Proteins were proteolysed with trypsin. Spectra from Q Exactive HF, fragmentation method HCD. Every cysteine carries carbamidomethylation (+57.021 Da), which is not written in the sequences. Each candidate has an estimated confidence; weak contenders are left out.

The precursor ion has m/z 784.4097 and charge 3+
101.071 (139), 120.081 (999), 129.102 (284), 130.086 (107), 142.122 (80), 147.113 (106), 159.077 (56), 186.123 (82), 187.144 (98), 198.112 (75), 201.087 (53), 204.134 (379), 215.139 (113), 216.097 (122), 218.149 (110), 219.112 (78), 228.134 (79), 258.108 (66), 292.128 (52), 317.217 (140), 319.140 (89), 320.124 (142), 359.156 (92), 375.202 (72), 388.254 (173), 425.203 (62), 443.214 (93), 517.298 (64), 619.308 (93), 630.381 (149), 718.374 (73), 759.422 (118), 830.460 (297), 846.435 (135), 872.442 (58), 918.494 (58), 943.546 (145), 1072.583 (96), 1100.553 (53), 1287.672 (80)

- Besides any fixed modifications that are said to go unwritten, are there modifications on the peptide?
  Reportable modification: yes; glutarylation on K17.

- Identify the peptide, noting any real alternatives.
  #1 ITGEAFVQFASQELAEK(glut)ALGK: probable, 90%

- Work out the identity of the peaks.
  147.113 y1, 204.134 y2, 317.217 y3, 388.254 y4, 630.381 y5, 759.422 y6, 830.460 y7, 943.546 y8, 1072.583 y9, 1287.672 y11, 215.139 b2, 619.308 b6, 718.374 b7, 846.435 b8, 129.102 y1-H2O, 130.086 y1-NH3, 186.123 y2-H2O, 187.144 a2, 159.077 internal TG, 201.087 internal EA, 216.097 internal SQ, 219.112 internal AF, 228.134 internal VQ, 258.108 internal QE, 359.156 internal TGEA, 375.202 internal FVQ, 425.203 internal AEK(glut)-H2O, 443.214 internal AEK(glut), 101.071 imm Q, 120.081 imm F

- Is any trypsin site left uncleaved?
  No missed sites.